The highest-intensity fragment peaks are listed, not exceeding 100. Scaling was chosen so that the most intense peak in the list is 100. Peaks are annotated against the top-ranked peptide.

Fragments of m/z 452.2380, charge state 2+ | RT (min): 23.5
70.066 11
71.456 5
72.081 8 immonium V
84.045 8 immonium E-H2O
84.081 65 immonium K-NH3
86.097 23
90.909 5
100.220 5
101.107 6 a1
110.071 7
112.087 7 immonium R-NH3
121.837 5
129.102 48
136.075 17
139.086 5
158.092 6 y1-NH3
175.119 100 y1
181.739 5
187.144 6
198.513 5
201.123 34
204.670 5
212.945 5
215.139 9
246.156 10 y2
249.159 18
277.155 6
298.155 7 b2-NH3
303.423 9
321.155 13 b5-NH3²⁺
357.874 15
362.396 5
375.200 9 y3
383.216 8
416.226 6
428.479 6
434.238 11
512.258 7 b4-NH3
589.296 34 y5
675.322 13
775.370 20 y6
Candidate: KWVDEAR (very high, 99%)
Modified residues: none; Chemical formula: C40H62N12O12; Calculated mass: 902.4610 Da; Precursor mass error: +0.5 ppm; Bond coverage: 5 of 6; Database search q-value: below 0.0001; Source protein: cysteine desulfurase (BATR1942_11480, A0ABN3ZG14); Precursor neutral mass: 902.461 Da; Residues whose order the peaks leave open: V3-D4

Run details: The biological source of the sample is Bacillus atrophaeus ATCC 9372. Conditions of this sample: strain: ATCC 9372; material: spores; extract: SDS-PAGE single band, trypsin digest. Cleavage enzyme: trypsin. Instrument used: Q Exactive HF.